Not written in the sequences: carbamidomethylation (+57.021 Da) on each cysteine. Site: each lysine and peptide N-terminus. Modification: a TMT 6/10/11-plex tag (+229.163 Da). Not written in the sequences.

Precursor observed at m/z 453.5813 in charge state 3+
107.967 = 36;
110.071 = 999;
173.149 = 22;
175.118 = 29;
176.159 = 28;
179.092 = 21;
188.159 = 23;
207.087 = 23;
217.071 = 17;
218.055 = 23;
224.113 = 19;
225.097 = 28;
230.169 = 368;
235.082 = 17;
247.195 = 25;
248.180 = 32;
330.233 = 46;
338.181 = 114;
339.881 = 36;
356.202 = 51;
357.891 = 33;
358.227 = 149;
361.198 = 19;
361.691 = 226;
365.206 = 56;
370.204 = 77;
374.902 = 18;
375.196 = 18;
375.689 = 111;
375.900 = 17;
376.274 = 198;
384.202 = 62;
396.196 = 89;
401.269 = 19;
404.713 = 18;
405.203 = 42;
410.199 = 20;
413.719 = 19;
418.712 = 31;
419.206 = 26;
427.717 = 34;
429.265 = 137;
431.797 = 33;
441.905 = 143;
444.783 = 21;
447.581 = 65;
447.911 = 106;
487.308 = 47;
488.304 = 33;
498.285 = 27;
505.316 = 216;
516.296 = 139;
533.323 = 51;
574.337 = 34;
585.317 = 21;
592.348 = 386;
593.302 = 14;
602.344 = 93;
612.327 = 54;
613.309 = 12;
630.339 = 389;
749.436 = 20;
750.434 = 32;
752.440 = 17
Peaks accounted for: imm. H = 110.071, internal HS-H2O = 207.087, internal HS = 225.097, tag ion = 230.169, a1 = 330.233, y4-H2O++ = 356.202, b1 = 358.227, y4++ = 365.206, b5-H2O++ = 375.196, b5-NH3++ = 375.689, y1 = 376.274, b5++ = 384.202, a2 = 401.269, y5-NH3++ = 413.719, b6-H2O++ = 418.712, b6-NH3++ = 419.206, b6++ = 427.717, b2 = 429.265, precursor-H2O+++ = 447.581, precursor-NH3+++ = 447.911, y2-H2O = 487.308, a3 = 488.304, b3-H2O = 498.285, y2 = 505.316, b3 = 516.296, y3-H2O = 574.337, y3 = 592.348, a4 = 602.344, b4-H2O = 612.327, b4-NH3 = 613.309, b4 = 630.339
Peptide: QASNHSEK
Conf.: 90%
Could also be: -
Modified residues: only the fixed ones
Molecular formula: C51[13C]8H97N15[15N]2O19
Share of listed intensity explained: 75%
Bonds covered: 7 of 7
Protein's organism: Mus musculus
Stretches of unproven order: none

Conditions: Biological source: Mus musculus. Sample details: material: CD4+ T cell blasts; extract: streptavidin affinity purification; mixed: p110δ-AviTag vs control pull-down, unstimulated vs TCR-stimulated. Proteolysis was carried out with trypsin. Peptides were fragmented with HCD and the spectra were recorded on Q Exactive Plus.